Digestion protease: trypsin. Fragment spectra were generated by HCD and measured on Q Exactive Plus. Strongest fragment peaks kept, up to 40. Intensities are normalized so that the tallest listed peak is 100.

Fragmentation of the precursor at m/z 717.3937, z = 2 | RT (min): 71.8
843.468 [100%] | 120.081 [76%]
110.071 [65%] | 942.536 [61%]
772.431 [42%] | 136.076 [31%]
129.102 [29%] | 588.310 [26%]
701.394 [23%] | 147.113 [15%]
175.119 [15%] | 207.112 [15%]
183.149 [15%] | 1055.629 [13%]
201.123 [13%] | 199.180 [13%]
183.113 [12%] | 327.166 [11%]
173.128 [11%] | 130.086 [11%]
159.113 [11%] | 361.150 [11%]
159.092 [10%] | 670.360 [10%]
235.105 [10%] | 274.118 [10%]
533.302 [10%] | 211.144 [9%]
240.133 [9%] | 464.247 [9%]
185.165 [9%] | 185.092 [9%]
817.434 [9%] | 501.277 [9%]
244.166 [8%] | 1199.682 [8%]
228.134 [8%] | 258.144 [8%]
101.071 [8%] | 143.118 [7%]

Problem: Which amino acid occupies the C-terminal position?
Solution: R, that is, arginine.

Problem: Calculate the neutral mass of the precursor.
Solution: It is 1432.773 Da, since (m/z − 1.00728) × 2 gives that value.

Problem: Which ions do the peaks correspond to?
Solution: 175.119 y1 +R; 501.277 y5; 588.310 y6 +S; 701.394 y7 +L; 772.431 y8 +A; 843.468 y9 +A; 942.536 y10 +V; 1055.629 y11 +L; 1199.682 y13 +GS; 235.105 b2 +FS; 274.118 b3-H2O; 361.150 b4-H2O; 207.112 a2; 173.128 internal SL-CO; 183.113 internal SL-H2O; 201.123 internal SL; 240.133 internal GSL-H2O; 258.144 internal GSL; 327.166 internal ATGP; 120.081 imm. F

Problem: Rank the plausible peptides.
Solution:
  FSGSLVAALSATGPR, probability 0.99